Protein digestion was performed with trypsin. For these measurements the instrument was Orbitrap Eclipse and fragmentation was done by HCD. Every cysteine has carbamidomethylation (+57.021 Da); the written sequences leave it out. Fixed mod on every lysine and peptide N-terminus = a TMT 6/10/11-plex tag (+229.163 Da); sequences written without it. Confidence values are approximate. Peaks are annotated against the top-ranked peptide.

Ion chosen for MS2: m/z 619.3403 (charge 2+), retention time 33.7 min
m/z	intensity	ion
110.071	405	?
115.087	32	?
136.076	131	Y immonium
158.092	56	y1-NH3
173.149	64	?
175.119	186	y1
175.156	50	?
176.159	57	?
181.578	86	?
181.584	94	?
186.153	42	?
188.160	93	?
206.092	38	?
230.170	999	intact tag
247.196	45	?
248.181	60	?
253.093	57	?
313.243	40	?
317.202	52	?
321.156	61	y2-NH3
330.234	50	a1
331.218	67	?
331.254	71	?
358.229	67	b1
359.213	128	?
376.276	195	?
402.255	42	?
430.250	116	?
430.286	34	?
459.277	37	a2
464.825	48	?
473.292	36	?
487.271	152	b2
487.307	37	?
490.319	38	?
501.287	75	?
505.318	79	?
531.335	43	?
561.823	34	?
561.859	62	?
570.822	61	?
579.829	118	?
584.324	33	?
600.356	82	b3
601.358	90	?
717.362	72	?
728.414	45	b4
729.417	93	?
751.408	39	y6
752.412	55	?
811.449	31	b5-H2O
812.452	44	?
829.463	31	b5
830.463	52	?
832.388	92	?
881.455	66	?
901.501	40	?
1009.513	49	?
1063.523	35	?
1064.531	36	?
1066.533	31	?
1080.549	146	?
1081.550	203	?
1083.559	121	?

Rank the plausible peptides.
* QEIQTAYR: 0.99

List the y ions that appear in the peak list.
y1 and y6.

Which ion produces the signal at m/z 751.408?
Identity of m/z 751.408: y6 - the last 6 residues (IQTAYR), charge 1+.

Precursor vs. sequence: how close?
From the calculated m/z, 619.3405, an error of -0.4 ppm follows.

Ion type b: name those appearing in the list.
b1, b2, b3, b4 and b5.